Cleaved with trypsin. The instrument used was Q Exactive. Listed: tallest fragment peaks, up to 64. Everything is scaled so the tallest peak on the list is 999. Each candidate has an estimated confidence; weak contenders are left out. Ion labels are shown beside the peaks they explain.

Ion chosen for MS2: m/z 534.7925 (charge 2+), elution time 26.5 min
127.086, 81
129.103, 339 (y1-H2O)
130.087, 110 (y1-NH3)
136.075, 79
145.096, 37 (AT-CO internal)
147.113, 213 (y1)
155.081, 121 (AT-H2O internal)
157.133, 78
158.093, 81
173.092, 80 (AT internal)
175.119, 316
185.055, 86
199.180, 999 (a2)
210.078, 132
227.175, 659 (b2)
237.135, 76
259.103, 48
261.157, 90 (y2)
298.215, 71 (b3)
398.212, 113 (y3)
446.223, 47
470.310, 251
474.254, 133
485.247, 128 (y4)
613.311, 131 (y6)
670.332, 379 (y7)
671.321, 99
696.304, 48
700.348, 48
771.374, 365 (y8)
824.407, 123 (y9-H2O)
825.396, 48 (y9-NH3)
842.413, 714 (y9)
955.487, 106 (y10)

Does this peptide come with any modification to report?
No, none to report.

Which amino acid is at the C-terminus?
Residue: lysine (K).

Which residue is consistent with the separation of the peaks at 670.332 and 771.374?
The spacing comes out at 101.042. That corresponds to threonine (T), residue mass 101.048.

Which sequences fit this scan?
ILATGGASHNK
Probability: 99%
Runners-up: none found

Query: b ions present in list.
b2 and b3.